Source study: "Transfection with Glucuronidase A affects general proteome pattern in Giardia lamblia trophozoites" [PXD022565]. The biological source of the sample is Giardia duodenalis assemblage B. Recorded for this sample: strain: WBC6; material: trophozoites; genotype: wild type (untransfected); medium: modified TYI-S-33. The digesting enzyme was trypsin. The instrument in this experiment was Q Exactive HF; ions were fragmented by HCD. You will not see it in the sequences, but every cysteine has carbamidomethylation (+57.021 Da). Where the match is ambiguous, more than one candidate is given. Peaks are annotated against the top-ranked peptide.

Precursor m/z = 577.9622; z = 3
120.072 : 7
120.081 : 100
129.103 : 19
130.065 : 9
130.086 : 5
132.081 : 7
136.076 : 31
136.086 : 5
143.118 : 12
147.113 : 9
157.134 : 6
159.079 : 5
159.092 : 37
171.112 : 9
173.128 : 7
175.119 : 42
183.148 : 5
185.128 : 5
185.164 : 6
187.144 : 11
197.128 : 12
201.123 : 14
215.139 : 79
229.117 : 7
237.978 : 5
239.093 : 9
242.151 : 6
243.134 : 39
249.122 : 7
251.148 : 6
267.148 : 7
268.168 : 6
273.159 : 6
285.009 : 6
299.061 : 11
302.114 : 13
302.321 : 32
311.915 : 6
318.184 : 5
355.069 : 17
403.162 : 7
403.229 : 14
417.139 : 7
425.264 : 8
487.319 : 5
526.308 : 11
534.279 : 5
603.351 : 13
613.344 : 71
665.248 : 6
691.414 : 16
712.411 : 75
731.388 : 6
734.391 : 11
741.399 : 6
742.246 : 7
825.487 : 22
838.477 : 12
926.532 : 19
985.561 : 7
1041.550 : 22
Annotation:
175.119,y1 +R
425.264,y3 +LH
526.308,y4 +T
613.344,y5 +S
712.411,y6 +V
825.487,y7 +I
926.532,y8 +T
1041.550,y9 +D
243.134,b2 +LE
215.139,a2
251.148,int. LH
302.114,int. DW
403.162,int. WDT
417.139,int. DWD
120.081,F immonium
159.092,W immonium
Sequence: LEFDWDTIVSTLHR [0.99]
Mods: none | Elemental formula: C79H118N20O24 | Matched intensity: 57% | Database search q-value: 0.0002 | Precursor neutral mass: 1730.865 Da | Stretches of unproven order: L1-E2, F3-W5, L12-H13